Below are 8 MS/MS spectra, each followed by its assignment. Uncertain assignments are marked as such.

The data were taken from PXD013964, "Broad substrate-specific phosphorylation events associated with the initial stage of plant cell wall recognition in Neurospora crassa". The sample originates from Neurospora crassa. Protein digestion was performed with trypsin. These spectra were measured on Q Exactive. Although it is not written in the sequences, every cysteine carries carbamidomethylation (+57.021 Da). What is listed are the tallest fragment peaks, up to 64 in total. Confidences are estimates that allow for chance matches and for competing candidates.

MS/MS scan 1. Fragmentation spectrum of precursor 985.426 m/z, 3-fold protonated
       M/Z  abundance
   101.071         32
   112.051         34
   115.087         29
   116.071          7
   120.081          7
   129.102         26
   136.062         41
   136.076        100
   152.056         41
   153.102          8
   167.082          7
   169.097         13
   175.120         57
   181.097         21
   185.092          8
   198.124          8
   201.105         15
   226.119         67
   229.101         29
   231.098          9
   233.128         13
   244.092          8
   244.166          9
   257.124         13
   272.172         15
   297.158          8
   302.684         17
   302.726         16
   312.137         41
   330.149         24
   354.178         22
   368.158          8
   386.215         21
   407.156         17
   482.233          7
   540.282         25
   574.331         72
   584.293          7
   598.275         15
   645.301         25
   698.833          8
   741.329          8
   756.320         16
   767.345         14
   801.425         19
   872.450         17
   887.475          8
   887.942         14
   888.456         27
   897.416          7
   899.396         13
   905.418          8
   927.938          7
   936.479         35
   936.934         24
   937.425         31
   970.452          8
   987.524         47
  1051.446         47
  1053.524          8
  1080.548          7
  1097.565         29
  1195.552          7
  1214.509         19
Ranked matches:
1. YPQQQYQDYPMTESPQAGTS[+79.9663]PSSKR | probable
Modified residues: phosphorylation on S20
Elemental formula: C123H185N34O47PS
Calculated monoisotopic mass: 2953.2590 Da
Backbone bonds with an ion: 9 of 24
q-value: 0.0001
Annotated peaks:
y1: 175.120
y5: 574.331
y6: 741.329
y8: 899.396
y9: 970.452
y11: 1195.552
y11++: 598.275
b5: 645.301
b8: 1051.446
b9: 1214.509
y8-H3PO4: 801.425
y9-H3PO4: 872.450
y11-H3PO4: 1097.565
a2: 233.128
internal QAG: 257.124
internal PQA: 297.158
internal PMT-H2O: 312.137
internal PMT: 330.149
internal PQQ: 354.178
internal YQD: 407.156
internal PQQQ: 482.233
Q immonium: 101.071
Y immonium: 136.076

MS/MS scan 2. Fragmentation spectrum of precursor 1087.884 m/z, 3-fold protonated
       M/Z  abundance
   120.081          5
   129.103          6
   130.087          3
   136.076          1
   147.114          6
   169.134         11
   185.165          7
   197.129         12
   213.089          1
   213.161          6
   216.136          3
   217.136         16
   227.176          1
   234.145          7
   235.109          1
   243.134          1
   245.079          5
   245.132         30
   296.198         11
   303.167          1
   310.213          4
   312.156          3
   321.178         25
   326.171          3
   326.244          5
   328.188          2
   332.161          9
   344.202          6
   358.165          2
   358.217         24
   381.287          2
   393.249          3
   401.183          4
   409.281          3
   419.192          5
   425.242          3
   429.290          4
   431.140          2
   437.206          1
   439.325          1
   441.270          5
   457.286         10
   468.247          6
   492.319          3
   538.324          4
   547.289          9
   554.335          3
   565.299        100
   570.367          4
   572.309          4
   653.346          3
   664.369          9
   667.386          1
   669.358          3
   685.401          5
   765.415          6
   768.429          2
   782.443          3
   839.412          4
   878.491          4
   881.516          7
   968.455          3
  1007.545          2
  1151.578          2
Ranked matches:
1. LMLVLDPVPVVIEDADEFDGSELTVPFSSK | secure
Modified residues: none
Elemental formula: C148H233N31O49S
Calculated monoisotopic mass: 3260.6414 Da
Backbone bonds with an ion: 16 of 29
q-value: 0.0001
Annotated peaks:
y1: 147.114
y2: 234.145
y3: 321.178
y4: 468.247
y5: 565.299
y6: 664.369
y7: 765.415
y8: 878.491
y9: 1007.545
b2: 245.132
b3: 358.217
b4: 457.286
b5: 570.367
b6: 685.401
b7: 782.443
b8: 881.516
y1-H2O: 129.103
y1-NH3: 130.087
y2-H2O: 216.136
y3-H2O: 303.167
y5-H2O: 547.289
b6-H2O: 667.386
a2: 217.136
a4: 429.290
internal PV-CO: 169.134
internal LV-CO: 185.165
internal PV: 197.129
internal DP: 213.089
internal LV: 213.161
internal FS: 235.109
internal IE: 243.134
internal ED: 245.079
internal VPV: 296.198
internal DPV: 312.156
internal LDP: 326.171
internal LVL: 326.244
internal VLD: 328.188
internal PFS: 332.161
internal MLV: 344.202
internal PVPV: 393.249
internal PVVI: 409.281
internal PFSS: 419.192
internal VLDP: 425.242
internal EDAD: 431.140
internal LVLD: 441.270
internal PVPVV: 492.319
internal PVVIE: 538.324
F immonium: 120.081

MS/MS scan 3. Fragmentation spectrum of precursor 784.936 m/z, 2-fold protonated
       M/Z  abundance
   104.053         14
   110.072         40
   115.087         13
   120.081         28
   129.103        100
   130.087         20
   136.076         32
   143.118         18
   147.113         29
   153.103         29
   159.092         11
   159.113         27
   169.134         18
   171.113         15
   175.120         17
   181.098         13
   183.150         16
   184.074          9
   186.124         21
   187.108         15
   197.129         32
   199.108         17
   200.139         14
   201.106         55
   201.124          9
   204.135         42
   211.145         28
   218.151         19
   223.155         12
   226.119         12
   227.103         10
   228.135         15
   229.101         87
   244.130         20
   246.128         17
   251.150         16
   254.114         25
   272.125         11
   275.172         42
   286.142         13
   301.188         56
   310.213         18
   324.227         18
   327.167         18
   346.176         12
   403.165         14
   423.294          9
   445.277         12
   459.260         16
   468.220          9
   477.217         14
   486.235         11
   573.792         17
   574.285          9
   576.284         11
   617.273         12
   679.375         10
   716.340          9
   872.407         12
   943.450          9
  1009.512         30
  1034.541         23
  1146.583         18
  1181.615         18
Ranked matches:
1. VPILHGLCSFGIAGK | secure
Modified residues: only the fixed ones
Elemental formula: C72H117N19O18S
Calculated monoisotopic mass: 1567.8545 Da
Backbone bonds with an ion: 10 of 14
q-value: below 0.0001
Annotated peaks:
y1: 147.113
y2: 204.135
y3: 275.172
y5: 445.277
y7: 679.375
y10: 1009.512
y11: 1146.583
y11++: 573.792
b2: 197.129
b3: 310.213
b4: 423.294
b11: 1181.615
y1-H2O: 129.103
y1-NH3: 130.087
y2-H2O: 186.124
y2-NH3: 187.108
a2: 169.134
internal PIL: 324.227
H immonium: 110.072
F immonium: 120.081

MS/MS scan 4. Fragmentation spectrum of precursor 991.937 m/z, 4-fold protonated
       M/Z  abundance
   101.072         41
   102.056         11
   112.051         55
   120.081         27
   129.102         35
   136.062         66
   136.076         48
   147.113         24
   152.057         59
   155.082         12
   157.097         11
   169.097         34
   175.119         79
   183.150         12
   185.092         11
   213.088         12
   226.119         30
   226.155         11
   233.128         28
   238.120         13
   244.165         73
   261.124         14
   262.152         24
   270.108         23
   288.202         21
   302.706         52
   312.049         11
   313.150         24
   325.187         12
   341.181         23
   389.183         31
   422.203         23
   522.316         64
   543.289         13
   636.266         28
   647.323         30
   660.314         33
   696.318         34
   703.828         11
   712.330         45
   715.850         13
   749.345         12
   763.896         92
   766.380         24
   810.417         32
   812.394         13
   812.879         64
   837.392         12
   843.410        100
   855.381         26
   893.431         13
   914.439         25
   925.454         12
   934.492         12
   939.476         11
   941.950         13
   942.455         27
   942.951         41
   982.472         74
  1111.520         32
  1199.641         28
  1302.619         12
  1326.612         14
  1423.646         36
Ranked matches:
1. QGTES[+79.9663]PALATSST[+79.9663]PDKPASLAAGNEPSQEGDSSNPHIR | outside chance
2. QGTES[+79.9663]PALATSSTPDKPAS[+79.9663]LAAGNEPSQEGDSSNPHIR | outside chance
3. QGTES[+79.9663]PALATSS[+79.9663]TPDKPASLAAGNEPSQEGDSSNPHIR | outside chance
4. QGTES[+79.9663]PALATS[+79.9663]STPDKPASLAAGNEPSQEGDSSNPHIR | outside chance
Annotated peaks for the first candidate:
y1: 175.119
y2: 288.202
y4: 522.316
y7: 810.417
y8: 925.454
y9: 982.472
y10: 1111.520
y12: 1326.612
y13: 1423.646
y13++: 712.330
y19+++: 660.314
y13-NH3++: 703.828
b3-NH3: 270.108
b8-H3PO4: 766.380
a1: 101.072
internal PSQ: 313.150
internal PDK: 341.181
E immonium: 102.056

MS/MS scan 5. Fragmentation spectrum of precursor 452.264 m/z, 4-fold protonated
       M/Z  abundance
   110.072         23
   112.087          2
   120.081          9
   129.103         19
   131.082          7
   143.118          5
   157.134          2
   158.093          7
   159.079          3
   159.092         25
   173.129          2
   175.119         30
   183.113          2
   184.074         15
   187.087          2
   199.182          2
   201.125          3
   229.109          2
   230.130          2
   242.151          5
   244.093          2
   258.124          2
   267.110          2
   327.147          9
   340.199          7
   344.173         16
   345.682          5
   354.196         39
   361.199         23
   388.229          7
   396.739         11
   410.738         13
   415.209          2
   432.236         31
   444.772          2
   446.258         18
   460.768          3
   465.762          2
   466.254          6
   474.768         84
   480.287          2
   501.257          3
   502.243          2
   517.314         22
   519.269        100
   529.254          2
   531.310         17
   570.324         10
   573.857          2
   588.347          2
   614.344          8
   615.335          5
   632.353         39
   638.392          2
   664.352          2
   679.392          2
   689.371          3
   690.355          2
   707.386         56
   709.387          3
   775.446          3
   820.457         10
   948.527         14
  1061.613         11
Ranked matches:
1. KGVGVEHIAGLILSAWR | secure
Modified residues: none
Elemental formula: C83H136N24O21
Calculated monoisotopic mass: 1805.0312 Da
Backbone bonds with an ion: 11 of 16
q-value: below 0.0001
Annotated peaks:
y1: 175.119
y2: 361.199
y3: 432.236
y4: 519.269
y5: 632.353
b6: 570.324
b7: 707.386
b7++: 354.196
b8++: 410.738
b9++: 446.258
b10: 948.527
b10++: 474.768
b11: 1061.613
b11++: 531.310
y1-NH3: 158.093
y2-NH3: 344.173
y3-NH3: 415.209
y4-H2O: 501.257
y4-NH3: 502.243
y5-H2O: 614.344
b7-H2O: 689.371
b7-NH3: 690.355
b7-NH3++: 345.682
b10-H2O++: 465.762
b10-NH3++: 466.254
b14-NH3++: 679.392
internal LS-CO: 173.129
internal LS-H2O: 183.113
internal LS: 201.125
internal AW-CO: 230.130
internal IAG: 242.151
internal AW: 258.124
internal EH: 267.110
H immonium: 110.072
R-NH3 immonium: 112.087
W immonium: 159.092

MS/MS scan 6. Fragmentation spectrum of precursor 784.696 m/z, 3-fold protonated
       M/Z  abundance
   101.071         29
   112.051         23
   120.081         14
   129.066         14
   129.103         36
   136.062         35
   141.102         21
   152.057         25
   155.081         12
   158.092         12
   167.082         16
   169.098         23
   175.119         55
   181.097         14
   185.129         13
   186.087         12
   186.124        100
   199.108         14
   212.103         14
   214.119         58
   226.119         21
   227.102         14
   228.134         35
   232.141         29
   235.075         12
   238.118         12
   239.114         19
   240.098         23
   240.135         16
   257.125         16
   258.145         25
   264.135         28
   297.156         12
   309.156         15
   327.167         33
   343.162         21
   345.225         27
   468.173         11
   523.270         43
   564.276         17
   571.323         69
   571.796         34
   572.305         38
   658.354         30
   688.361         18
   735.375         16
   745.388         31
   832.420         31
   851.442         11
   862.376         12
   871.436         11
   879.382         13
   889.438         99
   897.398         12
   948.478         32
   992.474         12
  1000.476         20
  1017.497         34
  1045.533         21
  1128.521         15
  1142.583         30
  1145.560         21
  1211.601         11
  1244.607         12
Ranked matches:
1. NVETAS[+79.9663]DPTIVQQGSSSPELGR | uncertain
2. NVET[+79.9663]ASDPTIVQQGSSSPELGR | outside chance
3. NVETASDPT[+79.9663]IVQQGSSSPELGR | outside chance
Annotated peaks for the first candidate:
y1: 175.119
y2: 232.141
y3: 345.225
y5: 571.323
y6: 658.354
y7: 745.388
y8: 832.420
y9: 889.438
y10: 1017.497
y11: 1145.560
b2: 214.119
b3: 343.162
y1-NH3: 158.092
y9-H2O: 871.436
y10-NH3: 1000.476
y11-NH3: 1128.521
y11-H2O++: 564.276
b9-H3PO4: 897.398
a2: 186.124
internal PT-H2O: 181.097
internal QG: 186.087
internal PT: 199.108
internal PE: 227.102
internal VQ: 228.134
internal QQ: 257.125
Q immonium: 101.071

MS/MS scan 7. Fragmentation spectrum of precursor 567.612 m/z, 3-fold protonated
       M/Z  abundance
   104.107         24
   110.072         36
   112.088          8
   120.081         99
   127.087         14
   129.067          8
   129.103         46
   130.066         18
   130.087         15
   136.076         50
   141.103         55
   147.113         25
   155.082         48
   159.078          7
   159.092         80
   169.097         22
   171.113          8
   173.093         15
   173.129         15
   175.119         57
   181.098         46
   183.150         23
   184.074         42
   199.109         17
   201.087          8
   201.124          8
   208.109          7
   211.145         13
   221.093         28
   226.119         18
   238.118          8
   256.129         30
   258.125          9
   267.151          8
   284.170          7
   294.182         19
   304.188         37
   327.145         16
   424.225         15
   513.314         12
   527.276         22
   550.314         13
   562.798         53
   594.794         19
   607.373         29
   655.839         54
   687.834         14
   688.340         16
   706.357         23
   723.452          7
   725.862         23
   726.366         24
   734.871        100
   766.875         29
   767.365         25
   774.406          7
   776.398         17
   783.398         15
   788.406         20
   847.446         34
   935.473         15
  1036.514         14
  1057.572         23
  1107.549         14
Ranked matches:
1. APGTWATFM[+15.9949]DIYRR | probable
Modified residues: oxidation on M9
Elemental formula: C77H113N21O21S
Calculated monoisotopic mass: 1699.8141 Da
Backbone bonds with an ion: 6 of 13
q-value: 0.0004
Annotated peaks:
y1: 175.119
y4: 607.373
y4++: 304.188
y9++: 594.794
y10++: 687.834
y12++: 766.875
b2: 169.097
b3: 226.119
y9-CH4SO++: 562.798
y10-CH4SO++: 655.839
y12-CH4SO++: 734.871
b3-H2O: 208.109
a2: 141.103
internal PGT-H2O: 238.118
internal PGT: 256.129
R-NH3 immonium: 112.088
F immonium: 120.081
Y immonium: 136.076
W immonium: 159.092
y10++ M+1: 688.340

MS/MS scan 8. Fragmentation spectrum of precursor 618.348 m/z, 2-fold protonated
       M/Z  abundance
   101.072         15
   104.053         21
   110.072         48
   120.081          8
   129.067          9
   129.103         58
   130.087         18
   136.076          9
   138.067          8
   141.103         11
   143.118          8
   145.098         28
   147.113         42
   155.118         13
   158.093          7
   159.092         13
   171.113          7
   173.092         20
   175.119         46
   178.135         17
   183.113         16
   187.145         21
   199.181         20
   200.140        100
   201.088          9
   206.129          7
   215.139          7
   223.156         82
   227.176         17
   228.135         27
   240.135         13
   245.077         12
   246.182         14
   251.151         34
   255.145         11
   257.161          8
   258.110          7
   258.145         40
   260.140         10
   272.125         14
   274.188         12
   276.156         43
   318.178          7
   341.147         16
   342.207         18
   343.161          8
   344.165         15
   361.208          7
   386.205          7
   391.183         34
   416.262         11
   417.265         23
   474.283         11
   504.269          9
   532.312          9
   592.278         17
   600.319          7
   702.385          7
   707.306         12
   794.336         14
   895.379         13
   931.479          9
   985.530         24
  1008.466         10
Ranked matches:
1. HIPDQLSQGLK | uncertain
Annotated peaks:
y1: 147.113
y5: 532.312
y9: 985.530
b2: 251.151
y1-H2O: 129.103
y1-NH3: 130.087
y5-NH3++: 258.145
a2: 223.156
internal PDQ: 341.147
internal LSQG: 386.205
Q immonium: 101.072
H immonium: 110.072